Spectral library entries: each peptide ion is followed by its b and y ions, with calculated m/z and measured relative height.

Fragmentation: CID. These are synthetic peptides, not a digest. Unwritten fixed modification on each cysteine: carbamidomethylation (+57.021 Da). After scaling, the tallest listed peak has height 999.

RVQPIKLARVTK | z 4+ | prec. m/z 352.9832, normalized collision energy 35
147.113 65 y1
192.621 130 b3^2
229.822 13 y6^3
241.148 91 b4^2
248.160 26 y2
256.177 337 b2
272.520 13 y7^3
287.687 52 y5^2
297.690 26 b5^2
342.566 726 y9^3
344.229 545 y6^2
347.229 78 y3
384.235 999 b3
385.252 208 y10^3
387.924 39 b10^3
408.277 934 y7^2
418.279 65 b7^2
421.607 428 b11^3
464.819 454 y8^2
481.288 39 b4
503.330 26 y4
513.345 856 y9^2
574.367 104 y5
577.374 78 y10^2
594.372 130 b5
626.909 13 y11^2
687.451 195 y6
815.546 13 y7

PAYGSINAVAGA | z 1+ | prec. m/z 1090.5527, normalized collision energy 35
332.160 30 b3
389.182 50 b4
476.214 40 b5
502.262 40 y6
589.298 160 b6
615.346 120 y7
702.378 80 y8
703.341 210 b7
759.400 70 y9
774.378 519 b8
873.446 999 b9
922.463 160 y10
944.484 989 b10
993.500 30 y11
1001.505 220 b11

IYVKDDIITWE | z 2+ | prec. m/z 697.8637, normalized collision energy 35
277.155 80 b2
310.176 20 b5^2
334.140 270 y2
376.223 40 b3
424.232 20 b7^2
435.187 340 y3
480.774 30 b8^2
504.318 60 b4
510.256 20 y8^2
531.297 40 b9^2
548.271 220 y4
559.790 60 y9^2
619.345 60 b5
624.337 340 b10^2
641.322 60 y10^2
661.356 130 y5
734.372 50 b6
776.383 20 y6
847.456 350 b7
891.409 30 y7
960.540 999 b8
1019.504 80 y8
1061.588 639 b9
1118.573 220 y9
1247.667 70 b10

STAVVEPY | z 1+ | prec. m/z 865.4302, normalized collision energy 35
279.134 50 y2
359.193 40 b4
408.177 80 y3
458.261 80 b5
507.245 50 y4
587.304 999 b6
606.313 20 y5
677.350 20 y6
684.356 30 b7

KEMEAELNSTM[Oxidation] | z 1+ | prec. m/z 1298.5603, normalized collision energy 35
468.176 30 y4
518.228 40 b4
581.260 50 y5
589.265 90 b5
710.303 50 y6
718.308 340 b6
781.340 100 y7
831.392 709 b7
910.382 160 y8
945.435 579 b8
1032.467 460 b9
1041.423 60 y9
1133.514 999 b10
1170.465 60 y10

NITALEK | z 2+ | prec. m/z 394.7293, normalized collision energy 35
147.113 20 y1
228.134 500 b2
276.155 20 y2
329.182 20 b3
337.708 40 y6^2
460.277 70 y4
561.324 999 y5
642.346 10 b6
674.408 20 y6

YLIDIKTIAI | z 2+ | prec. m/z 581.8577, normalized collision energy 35
203.139 90 y2
277.155 519 b2
390.239 110 b3
417.271 20 y4
443.784 70 y8^2
500.326 10 y9^2
505.266 180 b4
516.310 80 b9^2
545.366 260 y5
618.350 210 b5
658.450 150 y6
746.445 20 b6
773.477 549 y7
847.492 20 b7
886.561 999 y8
960.576 220 b8
999.645 20 y9
1031.614 250 b9

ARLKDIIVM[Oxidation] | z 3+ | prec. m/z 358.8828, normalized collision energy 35
166.053 372 y1
228.146 39 b2
265.122 215 y2
341.230 39 b3
349.221 118 b6^2
405.763 313 b7^2
455.298 999 b8^2
469.325 39 b4

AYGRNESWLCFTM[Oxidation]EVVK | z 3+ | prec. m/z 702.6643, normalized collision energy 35
246.181 90 y2
345.250 50 y3
346.162 20 b6^2
361.691 30 y6^2
435.225 130 y7^2
448.230 30 b4
474.292 180 y4
482.717 170 b8^2
515.241 589 y8^2
539.259 310 b9^2
562.273 90 b5
571.783 370 y9^2
619.275 500 b10^2
621.328 220 y5
664.823 180 y10^2
691.316 210 b6
692.809 210 b11^2
722.375 450 y6
743.333 130 b12^2
772.860 40 y12^2
778.348 120 b7
816.850 60 b13^2
829.881 10 y13^2
869.444 619 y7
881.372 160 b14^2
907.932 20 y14^2
930.906 549 b15^2
936.443 240 y15^2
964.427 340 b8
980.440 859 b16^2
1017.974 10 y16^2
1029.474 999 y8
1077.511 300 b9
1142.558 130 y9
1237.542 70 b10
1384.610 10 b11

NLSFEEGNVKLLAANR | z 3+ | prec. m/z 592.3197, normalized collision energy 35
175.119 10 y1
272.664 30 y5^2
289.162 70 y2
329.206 40 y6^2
360.199 410 y3
431.236 999 y4
499.809 70 y9^2
528.320 30 y10^2
544.320 559 y5
559.777 100 b10^2
616.320 150 b11^2
657.404 380 y6
672.862 120 b12^2
708.380 80 b13^2
730.896 20 y13^2
743.899 30 b14^2
774.412 50 y14^2
777.341 70 b7
830.954 190 y15^2
998.611 10 y9
1118.548 40 b10
1231.632 30 b11